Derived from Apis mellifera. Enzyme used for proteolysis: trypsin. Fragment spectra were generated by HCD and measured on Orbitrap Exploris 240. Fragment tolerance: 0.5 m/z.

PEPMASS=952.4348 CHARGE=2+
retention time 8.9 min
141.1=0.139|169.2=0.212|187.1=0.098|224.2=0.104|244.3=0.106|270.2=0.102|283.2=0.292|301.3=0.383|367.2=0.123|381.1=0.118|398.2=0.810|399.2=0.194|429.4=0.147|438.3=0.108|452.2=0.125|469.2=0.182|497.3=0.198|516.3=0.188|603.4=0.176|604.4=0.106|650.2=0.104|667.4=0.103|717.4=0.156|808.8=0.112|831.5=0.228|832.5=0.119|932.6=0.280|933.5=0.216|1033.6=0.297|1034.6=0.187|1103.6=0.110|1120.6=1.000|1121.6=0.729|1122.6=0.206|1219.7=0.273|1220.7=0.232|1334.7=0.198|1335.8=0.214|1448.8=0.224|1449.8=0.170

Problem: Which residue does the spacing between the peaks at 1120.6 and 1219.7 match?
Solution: gap=99.1; residue=valine (V); residue mass=99.1

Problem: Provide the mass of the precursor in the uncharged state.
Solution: 1902.855 Da, which is the difference m/z − 1.00728 multiplied by 2.

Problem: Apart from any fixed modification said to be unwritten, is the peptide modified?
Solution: None to report.

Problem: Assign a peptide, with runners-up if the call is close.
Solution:
1. EGTPANDVSTTNNSSQGPK - 99%

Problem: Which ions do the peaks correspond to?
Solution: 169.2 = b2-H2O, 187.1 = b2, 244.3 = y2, 270.2 = b3-H2O, 301.3 = y3, 367.2 = b4-H2O, 429.4 = y4, 438.3 = b5-H2O, 516.3 = y5, 603.4 = y6, 667.4 = b7-H2O, 717.4 = y7, 831.5 = y8, 832.5 = y8 isotope, 932.6 = y9, 1033.6 = y10, 1034.6 = y10 isotope, 1103.6 = y11-NH3, 1120.6 = y11, 1121.6 = y11 isotope, 1219.7 = y12, 1220.7 = y12 isotope, 1334.7 = y13, 1448.8 = y14, 1449.8 = y14 isotope